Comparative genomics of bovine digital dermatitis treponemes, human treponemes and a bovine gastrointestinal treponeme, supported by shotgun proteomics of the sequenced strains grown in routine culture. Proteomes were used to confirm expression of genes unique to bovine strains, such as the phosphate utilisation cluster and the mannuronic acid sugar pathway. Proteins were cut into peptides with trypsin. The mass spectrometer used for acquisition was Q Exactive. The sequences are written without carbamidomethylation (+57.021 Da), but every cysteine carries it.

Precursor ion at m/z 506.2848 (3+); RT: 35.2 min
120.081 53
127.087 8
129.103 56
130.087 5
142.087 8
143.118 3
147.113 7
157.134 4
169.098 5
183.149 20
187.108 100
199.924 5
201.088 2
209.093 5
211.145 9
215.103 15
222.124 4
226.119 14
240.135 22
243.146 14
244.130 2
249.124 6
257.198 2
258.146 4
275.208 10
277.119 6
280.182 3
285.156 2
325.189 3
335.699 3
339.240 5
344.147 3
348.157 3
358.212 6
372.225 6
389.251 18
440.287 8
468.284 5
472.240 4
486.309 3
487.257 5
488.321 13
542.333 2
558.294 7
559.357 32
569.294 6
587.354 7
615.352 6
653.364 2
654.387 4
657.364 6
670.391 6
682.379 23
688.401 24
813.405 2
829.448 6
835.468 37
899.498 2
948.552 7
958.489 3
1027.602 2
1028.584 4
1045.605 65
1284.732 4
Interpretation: DVEKPIFEAVNKK (prob. 0.99)
Share of listed intensity explained: 89%; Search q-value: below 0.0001; Observed mass: 1515.833 Da; Residues whose order the peaks leave open: D1-V2
Labelled peaks: a2 at 187.108, y9 at 1045.605, y1-H2O at 129.103, immonium F at 120.081, y7 at 835.468, y5 at 559.357, y6 at 688.401, b6 at 682.379, internal EK-H2O at 240.135, internal PI-CO at 183.149, y3 at 389.251, b2 at 215.103, internal NK at 243.146, y4 at 488.321, y2 at 275.208, internal PI at 211.145, y10²⁺ at 587.354, y1 at 147.113, y8 at 948.552, internal PIFEA at 558.294, internal PIF at 358.212, y3-NH3 at 372.225, y6-H2O at 670.391, internal PIFEAV at 657.364, internal FE-CO at 249.124, b5 at 569.294, internal FE at 277.119, b7 at 829.448, internal KPI at 339.240, internal PIFE at 487.257, y1-NH3 at 130.087, internal EKPI at 468.284, internal EK at 258.146, y9-NH3 at 1028.584, b4 at 472.240, y11-H2O at 1284.732, a6 at 654.387, y6-H2O²⁺ at 335.699, b8 at 958.489, b3 at 344.147, internal FEA at 348.157, internal KPIF at 486.309, y5²⁺ at 280.182, y5-NH3 at 542.333, y9-H2O at 1027.602, internal AVN at 285.156, internal EA at 201.088, y2-H2O at 257.198